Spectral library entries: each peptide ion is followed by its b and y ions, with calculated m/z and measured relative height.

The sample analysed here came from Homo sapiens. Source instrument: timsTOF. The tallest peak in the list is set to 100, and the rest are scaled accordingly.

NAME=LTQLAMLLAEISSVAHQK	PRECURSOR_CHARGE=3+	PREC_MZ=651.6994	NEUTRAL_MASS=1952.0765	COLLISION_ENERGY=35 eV
| mass | abundance | ion |
| ----- | ----- | ----- |
| 343.1976 | 52 | b3 |
| 412.2303 | 33 | y3 |
| 483.2674 | 43 | y4 |
| 527.3188 | 30 | b5 |
| 591.8275 | 50 | y11(2+) |
| 648.3695 | 48 | y12(2+) |
| 658.3593 | 25 | b6 |
| 669.3679 | 38 | y6 |
| 749.4083 | 43 | y14(2+) |
| 756.3999 | 23 | y7 |
| 771.4433 | 42 | b7 |
| 805.9504 | 100 | y15(2+) |
| 869.4839 | 41 | y8 |
| 869.9797 | 29 | y16(2+) |
| 884.5274 | 34 | b8 |
| 955.5645 | 30 | b9 |
| 998.5266 | 18 | y9 |
| 1069.5636 | 24 | y10 |
| 1182.6477 | 17 | y11 |
| 1295.7318 | 14 | y12 |
END

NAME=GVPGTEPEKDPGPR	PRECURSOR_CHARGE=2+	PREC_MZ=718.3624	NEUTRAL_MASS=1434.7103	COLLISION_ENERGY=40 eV
| mass | abundance | ion |
| ----- | ----- | ----- |
| 329.1932 | 18 | y3 |
| 426.2459 | 100 | y4 |
| 541.2729 | 30 | y5 |
| 669.3679 | 28 | y6 |
| 798.4105 | 16 | y7 |
| 895.4520 | 49 | b9 |
| 895.4632 | 46 | y8 |
| 1010.4789 | 11 | b10 |
| 1024.5059 | 10 | y9 |
| 1125.5535 | 24 | y10 |
| 1182.5750 | 14 | y11 |
| 1279.6277 | 8 | y12 |
END

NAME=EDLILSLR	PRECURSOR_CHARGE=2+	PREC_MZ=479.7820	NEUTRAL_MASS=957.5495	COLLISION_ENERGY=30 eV
| mass | abundance | ion |
| ----- | ----- | ----- |
| 288.2030 | 18 | y2 |
| 358.1609 | 48 | b3 |
| 375.2350 | 29 | y3 |
| 488.3191 | 100 | y4 |
| 601.4032 | 42 | y5 |
| 714.4872 | 45 | y6 |
| 829.5142 | 24 | y7 |
END

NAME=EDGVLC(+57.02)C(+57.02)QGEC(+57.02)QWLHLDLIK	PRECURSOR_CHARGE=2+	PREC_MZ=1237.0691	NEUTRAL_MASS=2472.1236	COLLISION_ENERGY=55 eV
| mass | abundance | ion |
| ----- | ----- | ----- |
| 373.2809 | 100 | y3 |
| 488.3079 | 70 | y4 |
| 674.2814 | 77 | b6 |
| 738.4509 | 60 | y6 |
| 851.5349 | 54 | y7 |
END

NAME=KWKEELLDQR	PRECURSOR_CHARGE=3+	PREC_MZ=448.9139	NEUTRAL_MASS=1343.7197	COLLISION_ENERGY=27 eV
| mass | abundance | ion |
| ----- | ----- | ----- |
| 303.1775 | 45 | y2 |
| 418.2045 | 35 | y3 |
| 531.2885 | 79 | y4 |
| 644.3726 | 31 | y5 |
| 701.3617 | 23 | b5 |
| 814.4457 | 25 | b6 |
| 1030.5527 | 100 | y8 |
END